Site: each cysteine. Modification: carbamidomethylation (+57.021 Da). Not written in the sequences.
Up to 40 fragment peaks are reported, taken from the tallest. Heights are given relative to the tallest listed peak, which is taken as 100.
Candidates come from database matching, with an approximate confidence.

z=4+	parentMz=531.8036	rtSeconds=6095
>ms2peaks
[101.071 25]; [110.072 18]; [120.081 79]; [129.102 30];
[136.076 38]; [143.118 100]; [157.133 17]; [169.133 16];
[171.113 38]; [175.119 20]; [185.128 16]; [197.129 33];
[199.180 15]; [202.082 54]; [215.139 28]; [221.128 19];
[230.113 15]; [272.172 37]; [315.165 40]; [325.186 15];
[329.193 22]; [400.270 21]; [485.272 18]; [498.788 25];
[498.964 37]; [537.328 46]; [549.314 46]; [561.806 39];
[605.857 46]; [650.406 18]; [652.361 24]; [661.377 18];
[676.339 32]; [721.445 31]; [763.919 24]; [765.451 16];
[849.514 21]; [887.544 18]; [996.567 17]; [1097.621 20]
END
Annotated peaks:
101.071,immonium Q
110.072,immonium H
120.081,immonium F
143.118,a2
157.133,int. AI-CO
171.113,b2
175.119,y1
185.128,int. AI
197.129,int. LT-H2O
202.082,int. SN
215.139,int. LT
230.113,int. TQ
272.172,y2
315.165,int. SNL
400.270,y3
485.272,b5
498.788,y8++
537.328,y4
549.314,y9++
605.857,y10++
650.406,y5
661.377,y11-NH3++
721.445,y6
763.919,y13++
849.514,y7
996.567,y8
1097.621,y9
Assignment: AVSNLLSTQLTFQAIHKPR
Assignment confidence: very high, 99%
Modified residues: none
Formula: C95H158N28O27
Protein's organism: Mus musculus
Observed mass: 2123.185 Da
Residues the ladder does not order: A1-V2, S3-L5, S7-Q9

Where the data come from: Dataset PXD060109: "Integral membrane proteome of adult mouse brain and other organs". The sample comes from Mus musculus. Sample details: genotype: wild type; material: spleen; extract: integral membrane fraction (carbonate-extracted); time: adult. Digestion protease: trypsin.